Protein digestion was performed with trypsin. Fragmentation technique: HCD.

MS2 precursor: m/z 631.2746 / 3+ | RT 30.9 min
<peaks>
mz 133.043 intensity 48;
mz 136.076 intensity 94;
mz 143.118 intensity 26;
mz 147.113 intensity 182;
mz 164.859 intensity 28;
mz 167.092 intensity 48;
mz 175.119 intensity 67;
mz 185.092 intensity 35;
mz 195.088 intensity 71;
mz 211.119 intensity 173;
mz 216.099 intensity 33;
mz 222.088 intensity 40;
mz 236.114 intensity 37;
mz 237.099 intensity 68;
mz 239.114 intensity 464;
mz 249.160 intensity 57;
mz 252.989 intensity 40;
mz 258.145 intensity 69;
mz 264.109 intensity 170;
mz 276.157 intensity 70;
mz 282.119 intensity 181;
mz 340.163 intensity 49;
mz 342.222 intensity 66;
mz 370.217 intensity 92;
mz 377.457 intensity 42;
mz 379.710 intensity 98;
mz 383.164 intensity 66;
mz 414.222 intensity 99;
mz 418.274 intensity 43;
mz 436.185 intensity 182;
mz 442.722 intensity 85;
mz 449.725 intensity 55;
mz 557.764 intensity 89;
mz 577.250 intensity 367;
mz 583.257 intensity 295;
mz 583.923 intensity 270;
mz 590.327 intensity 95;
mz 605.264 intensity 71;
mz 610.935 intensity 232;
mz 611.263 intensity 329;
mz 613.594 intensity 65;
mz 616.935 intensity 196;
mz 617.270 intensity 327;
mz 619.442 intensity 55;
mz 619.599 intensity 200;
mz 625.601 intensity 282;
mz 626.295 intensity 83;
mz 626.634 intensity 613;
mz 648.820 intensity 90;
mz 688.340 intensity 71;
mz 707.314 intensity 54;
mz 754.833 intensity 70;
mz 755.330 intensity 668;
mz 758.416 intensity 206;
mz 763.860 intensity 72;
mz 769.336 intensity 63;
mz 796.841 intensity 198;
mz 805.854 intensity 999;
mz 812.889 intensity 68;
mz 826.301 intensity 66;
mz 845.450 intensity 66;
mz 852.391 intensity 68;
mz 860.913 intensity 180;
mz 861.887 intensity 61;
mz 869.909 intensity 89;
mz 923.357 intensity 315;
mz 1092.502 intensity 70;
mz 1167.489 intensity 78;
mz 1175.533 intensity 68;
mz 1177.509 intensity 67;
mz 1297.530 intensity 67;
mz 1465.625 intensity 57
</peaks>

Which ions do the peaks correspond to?
| m/z | ion |
|---|---|
| 133.043 | imm C(cam) |
| 147.113 | y1+ |
| 258.145 | y2-H2O+ |
| 264.109 | b2-H2O+ |
| 276.157 | y2+ |
| 282.119 | b2+ |
| 383.164 | b3+ |
| 436.185 | y3+ |
| 583.257 | y14+++ |
| 605.264 | b10-NH3++ |
| 625.601 | parent-NH3+++ |
| 707.314 | b6-H2O+ |
| 755.330 | y12++ |
| 796.841 | y13-H2O++ |
| 805.854 | y13++ |
| 826.301 | y6+ |
| 923.357 | y7+ |
| 1167.489 | y9+ |

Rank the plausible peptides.
1) [Carbamyl]-THTGERPFPC[Carbamidomethyl]TEC[Carbamidomethyl]EK, secure, 99%